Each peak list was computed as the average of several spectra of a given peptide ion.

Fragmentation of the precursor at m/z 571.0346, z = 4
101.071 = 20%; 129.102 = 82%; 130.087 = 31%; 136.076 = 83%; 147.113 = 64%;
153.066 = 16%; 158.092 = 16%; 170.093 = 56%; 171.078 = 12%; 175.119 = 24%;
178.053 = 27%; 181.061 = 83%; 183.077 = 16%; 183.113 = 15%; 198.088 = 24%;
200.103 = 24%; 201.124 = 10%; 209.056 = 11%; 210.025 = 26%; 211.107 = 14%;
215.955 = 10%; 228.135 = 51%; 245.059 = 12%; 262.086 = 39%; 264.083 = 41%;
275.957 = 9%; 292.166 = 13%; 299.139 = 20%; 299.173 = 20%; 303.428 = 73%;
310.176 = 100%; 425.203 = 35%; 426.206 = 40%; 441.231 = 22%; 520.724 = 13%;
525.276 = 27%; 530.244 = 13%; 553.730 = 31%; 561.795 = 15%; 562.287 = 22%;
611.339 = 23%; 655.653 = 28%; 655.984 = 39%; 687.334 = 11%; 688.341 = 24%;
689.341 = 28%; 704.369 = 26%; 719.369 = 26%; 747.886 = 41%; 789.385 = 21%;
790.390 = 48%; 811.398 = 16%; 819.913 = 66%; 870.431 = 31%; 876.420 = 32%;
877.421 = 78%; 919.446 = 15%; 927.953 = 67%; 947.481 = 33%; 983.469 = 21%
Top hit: INAQN(deam)TGSSGEYREQITKGAR (0.90)
Mods: deamidation on N5
Elemental formula: C93H153N31O36
Bonds covered: 9 of 20
Fragment assignments: {"y1 +R": 175.119, "y10^2": 611.339, "y12^2 +GE": 704.369, "y13^2 +S": 747.886, "y15^2 +GS": 819.913, "y16^2 +T": 870.431, "y17^2 +N(deam)": 927.953, "b2 +IN": 228.135, "b3 +A": 299.173, "y1-17": 158.092, "y15-17^2": 811.398, "y17-17^2": 919.446, "y18-17^2": 983.469, "b2-17": 211.107, "imm. Q": 101.071, "imm. Y": 136.076}

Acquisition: In terms of species, the sample is from Escherichia coli. Fragmented by HCD.